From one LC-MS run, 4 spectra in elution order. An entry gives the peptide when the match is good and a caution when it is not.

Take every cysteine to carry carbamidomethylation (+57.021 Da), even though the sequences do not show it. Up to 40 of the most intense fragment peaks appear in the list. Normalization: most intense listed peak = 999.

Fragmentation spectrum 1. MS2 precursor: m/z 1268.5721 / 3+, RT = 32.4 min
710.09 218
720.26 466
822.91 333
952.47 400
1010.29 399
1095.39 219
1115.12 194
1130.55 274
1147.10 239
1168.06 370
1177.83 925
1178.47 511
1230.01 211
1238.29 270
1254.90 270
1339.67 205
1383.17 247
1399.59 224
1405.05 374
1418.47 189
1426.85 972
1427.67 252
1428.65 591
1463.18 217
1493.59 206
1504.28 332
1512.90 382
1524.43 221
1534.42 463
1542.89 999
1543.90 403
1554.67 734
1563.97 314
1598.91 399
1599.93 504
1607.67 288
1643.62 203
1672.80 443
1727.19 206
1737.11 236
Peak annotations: y5 = 720.26; y12 = 1418.47; y14 +PK = 1643.62; y22²⁺ = 1177.83; y27²⁺ = 1426.85; y29²⁺ +GD = 1512.90; y31²⁺ +AT = 1598.91; y32³⁺ +F = 1115.12; y33²⁺ +E = 1737.11; b9 = 952.47; b12 +GTQ = 1238.29; b31²⁺ = 1542.89; y12²⁺ or y19³⁺ = 710.09
Proposed peptide: MSLEFATGDGTQPN[Deamidated]GGLSHTGTPKPAGVQMDQPCCR
How sure: 0.55
Not ruled out: MSLEFATGDGTQPNGGLSHTGTPKPAGVQ[Deamidated]MDQPCCR (prob. 0.30)

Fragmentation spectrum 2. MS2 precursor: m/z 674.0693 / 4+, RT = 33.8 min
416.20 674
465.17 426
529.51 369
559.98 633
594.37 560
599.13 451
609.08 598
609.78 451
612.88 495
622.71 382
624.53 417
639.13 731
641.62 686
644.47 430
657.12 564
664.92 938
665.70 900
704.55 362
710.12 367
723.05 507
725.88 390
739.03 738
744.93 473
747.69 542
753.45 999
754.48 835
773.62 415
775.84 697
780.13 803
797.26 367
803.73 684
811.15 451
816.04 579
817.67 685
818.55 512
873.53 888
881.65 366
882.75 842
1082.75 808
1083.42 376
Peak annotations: y3 +IQR = 416.20; y4 +I = 529.51; y5 +D = 644.47; y13²⁺ = 753.45; y15²⁺ +EE = 882.75; b10²⁺ = 594.37; b11²⁺ +G = 622.71; b13²⁺ +TM = 739.03; y19²⁺ or b19²⁺ = 1082.75
Proposed peptide: LMHM[Oxidation]ADTIEEGTMPKEMSDIIQR at M+1
How sure: 0.50
Not ruled out: LM[Oxidation]HMADTIEEGTMPKEMSDIIQR at M+1 (prob. 0.45)

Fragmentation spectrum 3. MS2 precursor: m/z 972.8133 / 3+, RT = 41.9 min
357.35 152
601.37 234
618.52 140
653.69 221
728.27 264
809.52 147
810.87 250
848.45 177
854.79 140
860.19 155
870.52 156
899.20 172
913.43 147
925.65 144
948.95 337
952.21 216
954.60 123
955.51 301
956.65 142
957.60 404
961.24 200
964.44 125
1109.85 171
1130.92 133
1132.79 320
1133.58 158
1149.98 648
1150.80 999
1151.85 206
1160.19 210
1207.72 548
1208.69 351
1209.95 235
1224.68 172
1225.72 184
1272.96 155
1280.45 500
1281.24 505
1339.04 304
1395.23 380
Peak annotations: y3 +PLK = 357.35; y7 = 809.52; y9 +NW = 1109.85; y10 +D = 1224.68; y12²⁺ +MV = 728.27; y15²⁺ +EEL = 913.43; y16²⁺ +A = 948.95; y20²⁺ = 1149.98; y21²⁺ +N[Deamidated] = 1207.72; y22²⁺ +F = 1281.24; y22³⁺ = 854.79; b5 = 618.52; b17²⁺ = 961.24; b19²⁺ +WR = 1132.79; b22²⁺ +PAQ = 1280.45; b5-NH3 = 601.37
Proposed peptide: KLNFN[Deamidated]SEGEAEELMVDNWRPAQPLK
How sure: 0.90
Not ruled out: -

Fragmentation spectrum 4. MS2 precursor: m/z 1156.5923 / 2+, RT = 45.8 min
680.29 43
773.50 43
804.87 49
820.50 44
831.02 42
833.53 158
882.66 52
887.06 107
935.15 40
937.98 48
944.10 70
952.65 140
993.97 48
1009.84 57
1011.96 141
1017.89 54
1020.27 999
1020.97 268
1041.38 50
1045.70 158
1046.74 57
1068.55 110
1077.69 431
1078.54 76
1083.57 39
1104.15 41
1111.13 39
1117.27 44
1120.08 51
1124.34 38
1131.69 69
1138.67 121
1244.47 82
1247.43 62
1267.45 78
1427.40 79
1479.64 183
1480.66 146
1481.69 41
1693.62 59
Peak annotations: y7 = 833.53; y9 +VL = 1045.70; y19²⁺ = 1020.27; y20²⁺ +N[Deamidated] = 1077.69; b13 = 1267.45; b15 +VL = 1479.64; b19²⁺ = 952.65; b21²⁺ +VY = 1083.57; y20-H2O²⁺ = 1068.55; b18-H2O²⁺ = 887.06; y9 13C = 1046.74; b15 13C = 1480.66
Proposed peptide: ASN[Deamidated]TGAGDRFSSDVLPTLLVYK
How sure: 0.40
Not ruled out: -

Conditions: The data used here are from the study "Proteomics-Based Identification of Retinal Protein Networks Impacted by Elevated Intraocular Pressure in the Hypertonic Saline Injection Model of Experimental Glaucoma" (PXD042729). Organism of origin: Rattus norvegicus. Sample conditions: strain: Brown Norway; material: retina; health: ocular hypertension; treatment: hypertonic saline episcleral vein injection; time: 3 weeks after ocular hypertension. Digest: trypsin. Instrument: LTQ Orbitrap Velos. Fragment tolerance: 0.5 m/z.